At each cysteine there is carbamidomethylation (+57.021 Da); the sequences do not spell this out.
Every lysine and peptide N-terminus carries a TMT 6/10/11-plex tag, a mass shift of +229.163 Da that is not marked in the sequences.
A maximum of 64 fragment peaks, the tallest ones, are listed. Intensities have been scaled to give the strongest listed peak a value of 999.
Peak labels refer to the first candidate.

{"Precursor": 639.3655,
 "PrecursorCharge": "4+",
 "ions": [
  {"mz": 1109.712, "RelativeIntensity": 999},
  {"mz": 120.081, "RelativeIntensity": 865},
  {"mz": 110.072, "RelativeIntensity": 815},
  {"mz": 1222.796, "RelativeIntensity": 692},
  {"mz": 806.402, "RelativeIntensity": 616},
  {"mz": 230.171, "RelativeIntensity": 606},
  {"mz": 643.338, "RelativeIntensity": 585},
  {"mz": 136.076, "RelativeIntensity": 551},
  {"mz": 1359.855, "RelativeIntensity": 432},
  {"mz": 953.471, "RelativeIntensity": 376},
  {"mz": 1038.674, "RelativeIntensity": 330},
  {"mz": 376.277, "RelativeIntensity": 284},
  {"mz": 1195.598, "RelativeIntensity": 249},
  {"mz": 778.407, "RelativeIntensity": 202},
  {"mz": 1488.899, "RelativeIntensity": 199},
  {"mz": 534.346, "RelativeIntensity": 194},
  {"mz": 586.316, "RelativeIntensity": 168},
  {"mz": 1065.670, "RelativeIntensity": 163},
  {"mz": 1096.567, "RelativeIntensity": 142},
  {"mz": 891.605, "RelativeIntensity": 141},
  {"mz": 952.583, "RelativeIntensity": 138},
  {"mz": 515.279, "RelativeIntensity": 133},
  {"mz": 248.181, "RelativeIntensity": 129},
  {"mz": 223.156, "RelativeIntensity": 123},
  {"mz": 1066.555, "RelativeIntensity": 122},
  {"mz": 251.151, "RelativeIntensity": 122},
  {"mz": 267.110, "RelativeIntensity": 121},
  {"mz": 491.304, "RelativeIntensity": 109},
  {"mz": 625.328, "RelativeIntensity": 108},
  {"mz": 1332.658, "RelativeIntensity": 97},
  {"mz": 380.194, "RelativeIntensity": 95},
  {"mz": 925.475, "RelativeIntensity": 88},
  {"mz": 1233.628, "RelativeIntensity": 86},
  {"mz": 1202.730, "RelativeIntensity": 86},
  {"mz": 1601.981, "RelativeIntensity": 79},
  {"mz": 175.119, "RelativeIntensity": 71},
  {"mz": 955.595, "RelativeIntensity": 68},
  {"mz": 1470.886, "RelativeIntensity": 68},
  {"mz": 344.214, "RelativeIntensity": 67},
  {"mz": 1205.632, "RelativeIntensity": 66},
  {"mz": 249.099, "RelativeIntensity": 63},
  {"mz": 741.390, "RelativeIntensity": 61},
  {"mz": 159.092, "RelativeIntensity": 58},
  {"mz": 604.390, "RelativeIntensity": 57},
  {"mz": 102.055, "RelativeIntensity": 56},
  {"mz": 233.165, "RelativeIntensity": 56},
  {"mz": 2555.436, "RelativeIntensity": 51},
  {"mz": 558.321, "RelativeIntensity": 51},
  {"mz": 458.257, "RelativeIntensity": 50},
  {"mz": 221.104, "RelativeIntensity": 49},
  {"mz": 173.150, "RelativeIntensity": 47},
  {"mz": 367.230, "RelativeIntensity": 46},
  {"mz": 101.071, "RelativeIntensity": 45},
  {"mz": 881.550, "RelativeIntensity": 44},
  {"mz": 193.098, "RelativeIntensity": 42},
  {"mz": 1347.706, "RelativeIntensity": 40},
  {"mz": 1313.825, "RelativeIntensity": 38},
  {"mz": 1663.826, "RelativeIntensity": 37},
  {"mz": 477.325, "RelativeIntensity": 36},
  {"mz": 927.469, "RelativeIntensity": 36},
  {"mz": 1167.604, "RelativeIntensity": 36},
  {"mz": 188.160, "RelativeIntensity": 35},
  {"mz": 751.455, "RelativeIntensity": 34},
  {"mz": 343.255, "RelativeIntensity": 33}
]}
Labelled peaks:
  102.055 imm(E)
  110.072 imm(H)
  120.081 imm(F)
  136.076 imm(Y)
  223.156 HL-CO internal
  230.171 cleaved tag
  249.099 EH-H2O internal
  251.151 HL internal
  267.110 EH internal
  344.214 b1
  376.277 y1
  380.194 LEH internal
  458.257 b2
  477.325 y2
  515.279 b3
  534.346 y3
  558.321 a4
  586.316 b4
  625.328 b5-H2O
  643.338 b5
  778.407 a6
  806.402 b6
  891.605 y4
  925.475 a7
  953.471 b7
  1038.674 y5
  1066.555 b8
  1109.712 y6
  1167.604 a9
  1195.598 b9
  1222.796 y7
  1332.658 b10
  1359.855 y8
  1470.886 y9-H2O
  1488.899 y9
  1601.981 y10
Possible sequences:
#1 NNGAGYFLEHLAFKGTK	high, 99%
PTMs: only the fixed ones
Share of listed intensity explained: 84%
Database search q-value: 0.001
From protein: Cytochrome b-c1 complex subunit 1, mitochondrial (UQCRC1, P31930)
Protein's organism: Homo sapiens

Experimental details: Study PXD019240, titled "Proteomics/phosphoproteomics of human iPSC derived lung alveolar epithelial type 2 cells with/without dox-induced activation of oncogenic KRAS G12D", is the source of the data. Organism: Homo sapiens. Conditions of this sample: strain: iPSC line with NKX2-1 GFP and SFTPC tdTomato reporters; material: iPSC-derived alveolar epithelial type 2 cells; genotype: doxycycline-inducible KRAS G12D in AAVS1; extract: whole proteome; tmt mix: doxycycline vs vehicle. Protease for the digest: trypsin. Spectra from Q Exactive HF-X. Peaks come from MaxQuant's processed lists, in which most multiply charged fragments are given as 1+.